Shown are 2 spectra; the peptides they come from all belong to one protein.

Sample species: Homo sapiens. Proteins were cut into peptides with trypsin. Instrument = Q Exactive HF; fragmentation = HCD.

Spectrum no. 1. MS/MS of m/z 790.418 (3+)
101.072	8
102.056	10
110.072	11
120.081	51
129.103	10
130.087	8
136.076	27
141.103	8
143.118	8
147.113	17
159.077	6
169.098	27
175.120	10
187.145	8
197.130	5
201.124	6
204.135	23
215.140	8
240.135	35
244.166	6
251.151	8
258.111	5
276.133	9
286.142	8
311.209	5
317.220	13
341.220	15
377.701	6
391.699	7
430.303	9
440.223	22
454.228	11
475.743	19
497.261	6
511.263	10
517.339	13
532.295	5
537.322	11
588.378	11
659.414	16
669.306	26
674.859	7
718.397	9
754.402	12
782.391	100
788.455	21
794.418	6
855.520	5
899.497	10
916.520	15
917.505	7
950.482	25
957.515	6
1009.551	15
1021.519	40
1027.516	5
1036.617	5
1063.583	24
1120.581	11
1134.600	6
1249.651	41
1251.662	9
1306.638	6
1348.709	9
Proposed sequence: HLVM(ox)GDIPAAVN(deam)AFQEAASLLGK, almost certain
Assigned peaks:
- 147.11: y1
- 204.14: y2
- 317.22: y3
- 430.30: y4
- 517.34: y5
- 588.38: y6
- 659.41: y7
- 788.46: y8
- 916.52: y9
- 1063.58: y10
- 532.30: y10²⁺
- 1249.65: y12
- 1348.71: y13
- 674.86: y13²⁺
- 794.42: y16²⁺
- 251.15: b2
- 497.26: b4
- 669.31: b6
- 782.39: b7
- 391.70: b7²⁺
- 440.22: b8²⁺
- 950.48: b9
- 475.74: b9²⁺
- 1021.52: b10
- 511.26: b10²⁺
- 1120.58: b11
- 1306.64: b13
- 129.10: y1-H2O
- 130.09: y1-NH3
- 899.50: y9-NH3
- 718.40: b7-CH4SO
- 957.52: b10-CH4SO
- 141.10: int PA-CO
- 159.08: int AS
- 169.10: int PA
- 201.12: int SL
- 240.14: int PAA
- 258.11: int QE
- 276.13: int FQ
- 286.14: int GDI
- 454.23: int PAAVN(deam)
- 101.07: Imm-Q
- 102.06: Imm-E
- 110.07: Imm-H
- 120.08: Imm-F

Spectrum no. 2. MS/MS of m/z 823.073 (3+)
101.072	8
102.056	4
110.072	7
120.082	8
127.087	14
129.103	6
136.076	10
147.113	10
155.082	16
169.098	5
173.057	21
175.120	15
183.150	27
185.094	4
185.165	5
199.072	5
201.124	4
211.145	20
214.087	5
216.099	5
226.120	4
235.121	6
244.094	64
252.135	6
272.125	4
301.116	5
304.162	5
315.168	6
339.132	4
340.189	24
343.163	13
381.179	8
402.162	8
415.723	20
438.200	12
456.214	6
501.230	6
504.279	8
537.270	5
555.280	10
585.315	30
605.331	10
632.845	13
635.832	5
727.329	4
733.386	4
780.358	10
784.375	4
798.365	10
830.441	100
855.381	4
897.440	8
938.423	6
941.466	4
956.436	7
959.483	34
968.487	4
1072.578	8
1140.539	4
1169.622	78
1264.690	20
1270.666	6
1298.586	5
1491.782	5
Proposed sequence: DGAVN(deam)GPSVVGDQTPIEPQTSIER, highly likely
Assigned peaks:
- 175.12: y1
- 304.16: y2
- 504.28: y4
- 605.33: y5
- 733.39: y6
- 830.44: y7
- 415.72: y7²⁺
- 959.48: y8
- 1169.62: y10
- 585.32: y10²⁺
- 1270.67: y11
- 635.83: y11²⁺
- 173.06: b2
- 244.09: b3
- 343.16: b4
- 798.37: b9
- 897.44: b10
- 1298.59: b14
- 941.47: y8-H2O
- 968.49: y18-NH3²⁺
- 780.36: b9-H2O
- 216.10: a3
- 315.17: a4
- 127.09: int GP-CO
- 155.08: int GP
- 183.15: int PI-CO
- 185.09: int PS
- 201.12: int SI
- 211.15: int PI
- 226.12: int PQ
- 272.13: int VN(deam)G
- 301.12: int GDQ
- 340.19: int PIE
- 402.16: int GDQT
- 456.21: int EPQT
- 555.28: int PSVVGD
- 101.07: Imm-Q
- 102.06: Imm-E

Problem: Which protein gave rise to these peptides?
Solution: Nuclear autoantigenic sperm protein (NASP, P49321).

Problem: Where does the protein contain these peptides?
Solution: HLVMGDIPAAVNAFQEAASLLGK (53-75), DGAVNGPSVVGDQTPIEPQTSIER (377-400).

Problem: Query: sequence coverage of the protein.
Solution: The covered part amounts to 47 of 788 residues (6%).